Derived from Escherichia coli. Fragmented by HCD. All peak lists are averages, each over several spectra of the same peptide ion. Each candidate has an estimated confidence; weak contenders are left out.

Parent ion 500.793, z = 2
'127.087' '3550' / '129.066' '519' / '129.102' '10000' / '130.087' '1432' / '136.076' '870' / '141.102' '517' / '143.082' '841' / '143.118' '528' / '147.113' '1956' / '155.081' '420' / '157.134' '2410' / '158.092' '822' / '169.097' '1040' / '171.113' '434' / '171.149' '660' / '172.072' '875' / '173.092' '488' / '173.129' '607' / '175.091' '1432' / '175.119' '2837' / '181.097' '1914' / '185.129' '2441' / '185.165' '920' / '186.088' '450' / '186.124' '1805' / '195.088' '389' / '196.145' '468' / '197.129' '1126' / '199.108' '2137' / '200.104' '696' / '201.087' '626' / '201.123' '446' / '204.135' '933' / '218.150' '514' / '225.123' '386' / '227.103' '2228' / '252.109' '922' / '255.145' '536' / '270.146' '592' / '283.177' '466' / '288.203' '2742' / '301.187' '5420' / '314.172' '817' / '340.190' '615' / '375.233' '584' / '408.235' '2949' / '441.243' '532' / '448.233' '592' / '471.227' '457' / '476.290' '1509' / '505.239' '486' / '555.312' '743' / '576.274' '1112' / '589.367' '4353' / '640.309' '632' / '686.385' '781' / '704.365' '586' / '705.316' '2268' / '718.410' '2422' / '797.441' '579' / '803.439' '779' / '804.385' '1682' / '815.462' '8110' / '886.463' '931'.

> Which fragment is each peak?
175.119 y1, 375.233 y3, 589.367 y5, 718.410 y6, 815.462 y7, 408.235 y7^2+, 186.124 b2, 283.177 b3, 158.092 y1-17, 169.097 b2-17, 340.190 internal-PEL

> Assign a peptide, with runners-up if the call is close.
GKPELTLSR (99%)

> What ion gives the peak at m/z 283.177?
At m/z 283.177: b3, corresponding to the first 3 residues (GKP), charge 1+.